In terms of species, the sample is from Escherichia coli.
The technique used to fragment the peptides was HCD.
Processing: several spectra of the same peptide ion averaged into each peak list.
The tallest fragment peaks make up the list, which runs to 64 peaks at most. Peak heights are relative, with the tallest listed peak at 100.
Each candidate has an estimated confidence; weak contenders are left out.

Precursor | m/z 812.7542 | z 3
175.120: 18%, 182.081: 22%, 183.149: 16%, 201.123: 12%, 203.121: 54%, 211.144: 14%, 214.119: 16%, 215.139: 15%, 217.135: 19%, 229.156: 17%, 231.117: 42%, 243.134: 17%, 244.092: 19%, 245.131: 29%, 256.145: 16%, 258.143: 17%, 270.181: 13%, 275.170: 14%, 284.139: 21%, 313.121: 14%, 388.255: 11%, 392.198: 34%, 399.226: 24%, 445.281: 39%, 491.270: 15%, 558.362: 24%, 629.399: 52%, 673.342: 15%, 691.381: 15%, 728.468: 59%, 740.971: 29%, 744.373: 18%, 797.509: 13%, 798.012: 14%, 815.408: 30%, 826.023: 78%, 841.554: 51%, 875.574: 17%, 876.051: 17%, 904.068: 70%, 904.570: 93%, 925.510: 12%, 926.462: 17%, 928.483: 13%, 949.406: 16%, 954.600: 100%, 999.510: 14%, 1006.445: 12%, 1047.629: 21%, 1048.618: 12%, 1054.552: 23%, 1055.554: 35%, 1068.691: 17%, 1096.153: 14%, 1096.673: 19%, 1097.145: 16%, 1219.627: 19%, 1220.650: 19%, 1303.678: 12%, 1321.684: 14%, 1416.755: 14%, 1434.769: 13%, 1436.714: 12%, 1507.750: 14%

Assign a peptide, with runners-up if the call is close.
MVVSGAGAAAIAC(+119.00)M(+15.99)NLLVALGLQK (confident, 99%)

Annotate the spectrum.
- 275.17: y2
- 388.26: y3
- 445.28: y4
- 558.36: y5
- 629.40: y6
- 728.47: y7
- 841.55: y8
- 1068.69: y10
- 231.12: b2
- 673.34: b8
- 744.37: b9
- 815.41: b10
- 928.48: b11
- 258.14: y2-NH3
- 203.12: a2
- 214.12: int AAA

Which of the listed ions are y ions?
y2, y3, y4, y5, y6, y7, y8 and y10.

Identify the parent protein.
NADP-dependent malic enzyme (maeB, P76558), residues 190 to 213.

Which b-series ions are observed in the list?
b2, b8, b9, b10 and b11.